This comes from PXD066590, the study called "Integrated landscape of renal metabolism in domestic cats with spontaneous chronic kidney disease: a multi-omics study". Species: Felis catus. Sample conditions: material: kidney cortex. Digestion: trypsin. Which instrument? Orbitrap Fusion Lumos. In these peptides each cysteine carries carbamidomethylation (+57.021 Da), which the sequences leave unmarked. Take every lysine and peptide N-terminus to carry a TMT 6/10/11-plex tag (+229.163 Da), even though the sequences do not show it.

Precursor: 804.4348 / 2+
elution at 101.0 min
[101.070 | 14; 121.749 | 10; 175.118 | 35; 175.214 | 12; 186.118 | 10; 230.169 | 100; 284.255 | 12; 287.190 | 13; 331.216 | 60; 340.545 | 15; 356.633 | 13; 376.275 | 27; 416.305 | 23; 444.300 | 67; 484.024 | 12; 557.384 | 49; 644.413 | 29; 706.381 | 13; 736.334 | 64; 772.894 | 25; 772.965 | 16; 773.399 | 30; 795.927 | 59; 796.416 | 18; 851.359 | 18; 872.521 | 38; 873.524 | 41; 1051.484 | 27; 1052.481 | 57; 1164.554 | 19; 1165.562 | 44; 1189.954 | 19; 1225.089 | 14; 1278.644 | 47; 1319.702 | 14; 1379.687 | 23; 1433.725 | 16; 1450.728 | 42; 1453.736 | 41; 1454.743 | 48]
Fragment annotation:
y1: 175.118
y6: 736.334
y7: 851.359
y9: 1051.484
y10: 1164.554
b1: 331.216
b2: 444.300
b3: 557.384
b4: 644.413
b6: 872.521
b10: 1319.702
b11: 1433.725
a2: 416.305
precursor-NH3^2: 795.927
imm. Q: 101.070
cleaved tag: 230.169
b6 M+1: 873.524
Putative IDs:
1. TIISLDTSQMNR [almost certain, 99%]
Mods: only the fixed ones
Elemental formula: C64[13C]4H119N18[15N]O23S
Monoisotopic mass: 1606.8551 Da
Mass error: -0.1 ppm
Intensity explained: 55%
Cleavages seen: 8 of 11
Taxon: Felis catus